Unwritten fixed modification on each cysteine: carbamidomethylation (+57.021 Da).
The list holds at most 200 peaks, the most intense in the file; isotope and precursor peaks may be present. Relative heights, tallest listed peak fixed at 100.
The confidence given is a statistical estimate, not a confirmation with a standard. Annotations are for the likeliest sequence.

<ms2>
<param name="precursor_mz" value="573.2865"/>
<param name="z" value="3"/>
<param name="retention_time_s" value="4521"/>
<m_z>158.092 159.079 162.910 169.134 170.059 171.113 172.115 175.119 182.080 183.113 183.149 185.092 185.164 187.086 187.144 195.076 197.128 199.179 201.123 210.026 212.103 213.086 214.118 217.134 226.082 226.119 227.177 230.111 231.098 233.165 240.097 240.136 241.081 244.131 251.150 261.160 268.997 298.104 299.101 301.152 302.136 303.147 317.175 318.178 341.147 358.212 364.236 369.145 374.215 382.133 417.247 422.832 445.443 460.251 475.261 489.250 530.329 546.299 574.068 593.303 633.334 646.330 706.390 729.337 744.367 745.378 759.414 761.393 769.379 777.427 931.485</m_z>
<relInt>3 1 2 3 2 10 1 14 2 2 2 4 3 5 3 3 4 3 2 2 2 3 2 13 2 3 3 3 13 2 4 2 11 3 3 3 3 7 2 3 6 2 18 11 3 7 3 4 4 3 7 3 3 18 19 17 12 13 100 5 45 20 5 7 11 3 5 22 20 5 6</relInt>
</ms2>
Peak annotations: 175.12 = y1 +R; 374.22 = y3 +QA; 475.26 = y4 +T; 546.30 = y5 +A; 633.33 = y6 +S; 317.18 = y6++; 761.39 = y7 +Q; 931.49 = y9 +GL; 171.11 = b2 +AV; 158.09 = y1-NH3; 744.37 = y7-NH3; 301.15 = internal ATQ; 302.14 = internal TEA; 172.12 = b2 M+1
Sequence: AVTEAWEGLQSATQAR
Confidence in the match: 99%
Mods: none | Matched intensity: 31% | Cleavages seen: 8 of 15 | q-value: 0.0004 | Residues whose order the peaks leave open: A1-V2, T3-E7, G8-L9, Q14-A15
Further peaks fit a co-eluting peptide: VKEEENVPFLLVGNK, charge 3, m/z 572.32; its peaks: 318.18 = y3; 417.25 = y4; 530.33 = y5; 729.34 = b6

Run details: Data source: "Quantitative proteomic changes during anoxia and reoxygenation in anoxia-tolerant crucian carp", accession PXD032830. The study asks how the proteome of the anoxia-tolerant crucian carp responds to anoxia and reoxygenation. Brain, heart and liver from fish kept in normoxia, five days of anoxia, or five days of anoxia plus one day of reoxygenation (six fish per group) were analysed by label-free proteomics. Sample conditions: organism: Carassius carassius. Protein cleavage by trypsin. Instrument: Q Exactive.